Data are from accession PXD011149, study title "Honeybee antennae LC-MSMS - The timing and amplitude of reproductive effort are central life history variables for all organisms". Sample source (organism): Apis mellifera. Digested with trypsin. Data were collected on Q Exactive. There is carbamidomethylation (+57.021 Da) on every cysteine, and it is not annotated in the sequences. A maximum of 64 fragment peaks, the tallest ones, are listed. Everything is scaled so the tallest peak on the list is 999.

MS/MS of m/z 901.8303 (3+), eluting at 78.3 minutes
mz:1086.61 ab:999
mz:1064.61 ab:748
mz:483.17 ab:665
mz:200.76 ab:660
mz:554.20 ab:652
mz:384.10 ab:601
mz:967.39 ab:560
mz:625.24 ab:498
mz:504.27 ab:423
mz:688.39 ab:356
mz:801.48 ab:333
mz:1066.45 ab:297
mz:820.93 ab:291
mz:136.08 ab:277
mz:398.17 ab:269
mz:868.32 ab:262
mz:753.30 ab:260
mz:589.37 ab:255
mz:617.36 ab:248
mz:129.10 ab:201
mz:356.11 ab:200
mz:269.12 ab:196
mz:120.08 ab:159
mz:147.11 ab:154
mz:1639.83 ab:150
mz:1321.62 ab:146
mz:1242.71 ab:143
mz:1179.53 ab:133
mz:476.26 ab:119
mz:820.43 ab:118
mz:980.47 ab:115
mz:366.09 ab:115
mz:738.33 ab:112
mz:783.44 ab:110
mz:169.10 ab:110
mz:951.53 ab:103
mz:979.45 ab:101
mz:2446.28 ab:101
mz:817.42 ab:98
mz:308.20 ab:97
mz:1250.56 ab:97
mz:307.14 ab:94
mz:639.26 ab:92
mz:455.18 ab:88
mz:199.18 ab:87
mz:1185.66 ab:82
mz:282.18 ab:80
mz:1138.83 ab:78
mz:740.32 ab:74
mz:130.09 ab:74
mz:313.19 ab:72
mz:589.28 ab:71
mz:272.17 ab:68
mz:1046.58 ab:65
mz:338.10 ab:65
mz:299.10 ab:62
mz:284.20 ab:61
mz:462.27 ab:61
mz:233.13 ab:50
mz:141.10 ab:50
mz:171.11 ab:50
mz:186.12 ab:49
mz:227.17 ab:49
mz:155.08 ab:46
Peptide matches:
#1 YPSKPPLPAIPGNEGVGEVIAIGSNVK	0.90
Mods: none
Precursor mass error: +1.8 ppm
Bonds covered: 11 of 26
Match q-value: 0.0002
Protein match: Enoyl-[acyl-carrier-protein] reductase, mitochondrial (LOC411662, A0A7M7R813)
Taxon: Apis mellifera
Precursor neutral mass: 2702.469 Da
Order taken from the database: Y1-L7, P8-A9, P11-E14, G17-V19, G23-V26
Annotation: 129.10 is y1-H2O | 130.09 is y1-NH3 | 136.08 is Imm-Y | 147.11 is y1 | 233.13 is a2 | 269.12 is internal PGN | 282.18 is internal LPA | 284.20 is internal VIA | 308.20 is internal PPL | 313.19 is internal PSK | 398.17 is internal PGNE | 476.26 is b9 2+ | 504.27 is y5 | 589.37 is internal PPLPAI | 617.36 is y6 | 688.39 is y7 | 783.44 is b7 | 801.48 is y8 | 820.43 is y17 2+ | 951.53 is b9 | 1046.58 is b10-H2O | 1064.61 is b10 | 1086.61 is y11 | 1185.66 is y12 | 1242.71 is y13